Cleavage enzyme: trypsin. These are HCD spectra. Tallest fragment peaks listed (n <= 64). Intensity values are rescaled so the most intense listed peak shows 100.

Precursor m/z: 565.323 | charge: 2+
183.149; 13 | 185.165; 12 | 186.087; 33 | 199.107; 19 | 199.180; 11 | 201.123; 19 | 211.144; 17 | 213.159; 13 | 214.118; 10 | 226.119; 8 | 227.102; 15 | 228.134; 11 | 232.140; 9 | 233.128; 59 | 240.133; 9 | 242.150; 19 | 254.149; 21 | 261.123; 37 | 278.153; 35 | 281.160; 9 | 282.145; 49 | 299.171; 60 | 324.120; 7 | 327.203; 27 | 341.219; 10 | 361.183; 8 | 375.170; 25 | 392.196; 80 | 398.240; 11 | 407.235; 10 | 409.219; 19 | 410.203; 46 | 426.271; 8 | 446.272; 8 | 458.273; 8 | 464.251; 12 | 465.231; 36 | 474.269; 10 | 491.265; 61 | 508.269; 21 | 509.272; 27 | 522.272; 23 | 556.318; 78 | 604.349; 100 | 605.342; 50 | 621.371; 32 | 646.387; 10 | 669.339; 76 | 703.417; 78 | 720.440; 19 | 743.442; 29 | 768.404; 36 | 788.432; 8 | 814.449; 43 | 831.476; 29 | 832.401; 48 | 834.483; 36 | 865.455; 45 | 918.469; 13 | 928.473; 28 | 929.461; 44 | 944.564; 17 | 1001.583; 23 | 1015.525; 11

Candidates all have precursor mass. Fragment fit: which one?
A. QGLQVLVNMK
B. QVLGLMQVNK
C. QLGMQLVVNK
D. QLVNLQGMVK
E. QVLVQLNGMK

Option A: QGLQVLVNMK. Matching b and y ions: 10 for A, 4 for B, 4 for C, 3 for D and 4 for E.

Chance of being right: 0.99
Annotation: {"185.17": "internal VL-CO", "186.09": "b2", "213.16": "internal VL", "214.12": "internal VN", "228.13": "internal QV", "242.15": "internal LQ", "261.12": "y2-NH3", "278.15": "y2", "281.16": "b3-H2O", "282.15": "b3-NH3", "299.17": "b3", "327.20": "internal LVN", "341.22": "internal LQV", "375.17": "y3-NH3", "392.20": "y3", "398.24": "internal GLQV", "409.22": "b4-H2O", "410.20": "b4-NH3", "426.27": "internal VLVN", "491.27": "y4", "509.27": "b5-NH3", "556.32": "p-H2O²⁺", "604.35": "y5", "621.37": "b6-H2O", "703.42": "y6", "720.44": "b7-H2O", "814.45": "y7-NH3", "831.48": "y7", "834.48": "b8-H2O", "944.56": "y8", "1001.58": "y9"}
Likely co-fragmented peptide: SLPYFIM(+15.99)SR (2+, m/z 565.29): b2 201.12, y4 522.27, y5 669.34, y6 832.40, y7 929.46